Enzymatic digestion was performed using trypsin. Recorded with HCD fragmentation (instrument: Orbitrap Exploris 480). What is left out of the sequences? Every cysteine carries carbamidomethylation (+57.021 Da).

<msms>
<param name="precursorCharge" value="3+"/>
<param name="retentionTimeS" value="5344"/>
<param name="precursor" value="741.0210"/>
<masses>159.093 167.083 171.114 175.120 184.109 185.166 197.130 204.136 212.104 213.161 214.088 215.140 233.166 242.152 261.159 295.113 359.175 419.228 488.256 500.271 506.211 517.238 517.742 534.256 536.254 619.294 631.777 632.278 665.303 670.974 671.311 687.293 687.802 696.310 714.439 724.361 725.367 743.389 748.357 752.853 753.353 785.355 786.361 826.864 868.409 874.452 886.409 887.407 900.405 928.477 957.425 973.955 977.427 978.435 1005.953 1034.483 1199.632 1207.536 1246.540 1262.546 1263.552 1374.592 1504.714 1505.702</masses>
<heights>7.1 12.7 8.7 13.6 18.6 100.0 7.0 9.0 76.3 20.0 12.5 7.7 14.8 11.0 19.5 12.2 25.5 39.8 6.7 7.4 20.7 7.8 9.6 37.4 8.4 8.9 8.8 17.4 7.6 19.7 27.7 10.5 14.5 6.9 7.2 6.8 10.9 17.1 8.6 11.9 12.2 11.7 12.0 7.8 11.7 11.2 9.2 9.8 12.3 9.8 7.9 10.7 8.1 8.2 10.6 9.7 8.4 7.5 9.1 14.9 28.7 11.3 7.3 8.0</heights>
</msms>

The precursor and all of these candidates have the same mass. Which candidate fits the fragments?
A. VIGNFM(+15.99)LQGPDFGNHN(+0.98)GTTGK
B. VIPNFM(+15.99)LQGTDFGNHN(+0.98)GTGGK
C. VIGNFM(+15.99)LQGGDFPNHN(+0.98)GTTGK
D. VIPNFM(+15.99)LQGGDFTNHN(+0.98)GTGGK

Option D, VIPNFM(+15.99)LQGGDFTNHN(+0.98)GTGGK. The b and y ions that match come to 4 for A, 9 for B, 2 for C and 11 for D.

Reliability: high, 90%
Could also be: VIP(+15.99)NFMLQGGDFTNHN(+0.98)GTGGK (very low, 5%)
Fragment assignments under the best match:
ion	m/z
y2	204.136
y3	261.159
y5	419.228
y6	534.256
y7	671.311
y8	785.355
y9	886.409
y10^2	517.238
y13	1262.546
y13^2	631.777
b2	213.161
y14-17^2	687.293
a2	185.166
int. PNF	359.175
int. PNFM(+15.99)	506.211
int. FM(+15.99)LQ	536.254
int. PNFM(+15.99)L	619.294
y10^2 M+1	517.742
y9 M+1	887.407